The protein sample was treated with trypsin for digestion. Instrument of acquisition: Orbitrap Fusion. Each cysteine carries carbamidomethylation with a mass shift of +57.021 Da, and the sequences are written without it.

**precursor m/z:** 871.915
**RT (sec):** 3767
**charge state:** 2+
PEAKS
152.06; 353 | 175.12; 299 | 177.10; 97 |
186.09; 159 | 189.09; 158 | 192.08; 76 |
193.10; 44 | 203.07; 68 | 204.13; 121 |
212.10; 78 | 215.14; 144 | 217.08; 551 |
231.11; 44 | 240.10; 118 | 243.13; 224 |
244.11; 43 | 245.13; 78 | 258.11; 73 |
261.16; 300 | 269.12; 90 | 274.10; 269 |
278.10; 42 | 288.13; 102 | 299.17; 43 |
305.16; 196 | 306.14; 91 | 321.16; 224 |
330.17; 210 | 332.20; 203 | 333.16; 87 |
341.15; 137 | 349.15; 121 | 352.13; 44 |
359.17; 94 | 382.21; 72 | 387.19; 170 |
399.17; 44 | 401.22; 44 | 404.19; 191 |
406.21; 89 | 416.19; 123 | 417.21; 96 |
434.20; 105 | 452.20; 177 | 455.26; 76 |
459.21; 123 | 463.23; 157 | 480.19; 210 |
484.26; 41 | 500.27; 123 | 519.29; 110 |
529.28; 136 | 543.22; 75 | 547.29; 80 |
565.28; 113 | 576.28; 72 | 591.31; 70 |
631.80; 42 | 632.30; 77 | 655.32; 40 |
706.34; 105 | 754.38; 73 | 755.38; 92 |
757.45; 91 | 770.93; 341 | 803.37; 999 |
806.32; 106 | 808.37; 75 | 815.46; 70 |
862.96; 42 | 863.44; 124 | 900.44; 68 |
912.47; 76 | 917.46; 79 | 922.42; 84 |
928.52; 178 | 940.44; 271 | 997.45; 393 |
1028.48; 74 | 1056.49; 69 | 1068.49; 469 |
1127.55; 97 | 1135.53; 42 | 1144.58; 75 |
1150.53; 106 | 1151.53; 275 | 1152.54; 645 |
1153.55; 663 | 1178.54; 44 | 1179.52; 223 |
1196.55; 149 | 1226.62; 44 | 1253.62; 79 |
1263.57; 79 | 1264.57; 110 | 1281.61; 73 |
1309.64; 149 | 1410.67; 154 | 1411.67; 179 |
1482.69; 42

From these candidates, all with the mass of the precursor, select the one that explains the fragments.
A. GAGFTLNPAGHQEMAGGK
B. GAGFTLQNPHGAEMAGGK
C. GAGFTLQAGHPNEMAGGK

Best fit: C

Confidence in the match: 0.99
Fragment matches: 186.09 b3, 204.13 y2, 261.16 y3, 288.13 int. GFT-H2O, 305.16 a4, 306.14 int. GFT, 332.20 y4, 333.16 b4, 341.15 int. PNE, 406.21 a5, 416.19 b5-H2O, 434.20 b5, 463.23 y5, 519.29 a6, 529.28 b6-H2O, 543.22 int. PNEMA, 547.29 b6, 576.28 b12^2, 631.80 b13-H2O^2, 632.30 b13-NH3^2, 655.32 y13^2, 706.34 b14^2, 803.37 y8, 922.42 y9-H2O, 940.44 y9, 997.45 y10, 1068.49 y11, 1178.54 y12-H2O, 1179.52 y12-NH3, 1196.55 y12, 1263.57 b13-NH3, 1264.57 b13-NH3 iso1, 1309.64 y13, 1410.67 y14, 1411.67 b14, 1482.69 b15
Probably mixed in: SDALLVVGAPNSSNSRR, charge 2, m/z 871.96; its peaks: 175.12 y1, 203.07 b2, 274.10 b3, 387.19 b4, 500.27 b5, 917.46 y8, 1144.58 y11